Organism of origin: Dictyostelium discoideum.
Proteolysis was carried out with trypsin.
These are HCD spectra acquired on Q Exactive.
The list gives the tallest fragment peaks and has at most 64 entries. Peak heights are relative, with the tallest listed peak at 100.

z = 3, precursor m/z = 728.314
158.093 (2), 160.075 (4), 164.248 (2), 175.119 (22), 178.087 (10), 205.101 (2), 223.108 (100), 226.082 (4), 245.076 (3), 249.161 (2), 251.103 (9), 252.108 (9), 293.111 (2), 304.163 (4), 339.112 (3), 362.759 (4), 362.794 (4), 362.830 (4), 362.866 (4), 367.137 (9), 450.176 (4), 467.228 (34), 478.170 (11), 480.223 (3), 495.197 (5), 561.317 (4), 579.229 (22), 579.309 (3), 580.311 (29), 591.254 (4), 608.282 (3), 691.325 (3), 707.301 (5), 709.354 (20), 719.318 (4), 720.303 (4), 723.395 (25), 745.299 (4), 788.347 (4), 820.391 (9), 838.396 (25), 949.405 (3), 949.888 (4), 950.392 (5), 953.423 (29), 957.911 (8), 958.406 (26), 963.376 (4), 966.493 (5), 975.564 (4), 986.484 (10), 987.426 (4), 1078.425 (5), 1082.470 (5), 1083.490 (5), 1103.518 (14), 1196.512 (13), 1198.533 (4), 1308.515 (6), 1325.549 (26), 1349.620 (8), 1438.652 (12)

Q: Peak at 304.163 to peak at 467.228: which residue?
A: Observed 163.065, residue mass 163.063, matched to tyrosine (Y).

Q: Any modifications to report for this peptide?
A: No reportable modification.

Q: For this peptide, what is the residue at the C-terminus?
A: Arginine [R].

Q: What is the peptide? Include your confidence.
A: SYQDNHIENEDEEIYER (0.99)

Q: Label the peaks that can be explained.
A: y1-NH3 = 158.093; y1 = 175.119; a2 = 223.108; internal-ED = 245.076; b2 = 251.103; internal-NH = 252.108; y2 = 304.163; internal-DNH = 367.137; y3 = 467.228; internal-DNHI = 480.223; internal-QDNH = 495.197; y4 = 580.311; y5 = 709.354; b6 = 745.299; y12(2+) = 788.347; y6-H2O = 820.391; y6 = 838.396; y7 = 953.423; y15-H2O(2+) = 957.911; y15-NH3(2+) = 958.406; b8 = 987.426; y8 = 1082.470; y9 = 1196.512; y10-NH3 = 1308.515; y10 = 1325.549; y11 = 1438.652